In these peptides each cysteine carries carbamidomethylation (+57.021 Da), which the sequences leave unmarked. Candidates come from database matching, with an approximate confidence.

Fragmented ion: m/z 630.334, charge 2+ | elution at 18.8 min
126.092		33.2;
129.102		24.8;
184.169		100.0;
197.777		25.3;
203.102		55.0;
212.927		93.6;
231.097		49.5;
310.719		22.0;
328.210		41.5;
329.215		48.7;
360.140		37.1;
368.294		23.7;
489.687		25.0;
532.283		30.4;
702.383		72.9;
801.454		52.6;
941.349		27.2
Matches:
1) TEEVVK[Acetyl]QTQR (secure)
Modifications: acetylation on K6; Chemical formula: C52H90N16O20; Bond coverage: 5 of 9; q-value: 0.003; From protein: 4-trimethylaminobutyraldehyde dehydrogenase (ALDH9A1, P49189); Observed mass: 1258.653 Da; Termini: one end was not made by the enzyme; Residues the ladder does not order: T1-E2, Q7-R10
Interpreted peaks:
126.092		33.2 [imm. K(ac)-NH3];
129.102		24.8 [n/a];
184.169		100.0 [n/a];
197.777		25.3 [n/a];
203.102		55.0 [a_2];
212.927		93.6 [n/a];
231.097		49.5 [b_2];
310.719		22.0 [n/a];
328.210		41.5 [n/a];
329.215		48.7 [n/a];
360.140		37.1 [b_3];
368.294		23.7 [n/a];
489.687		25.0 [n/a];
532.283		30.4 [y_4];
702.383		72.9 [y_5];
801.454		52.6 [y_6];
941.349		27.2 [n/a]

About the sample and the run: Sample species: Homo sapiens. Experimental condition: strain: SGBS; material: differentiating adipocytes (cells); treatment: adipogenic differentiation; extract: acetyl-lysine immunoaffinity enriched peptides. The protease used was trypsin. What were the spectra measured on? Q Exactive HF.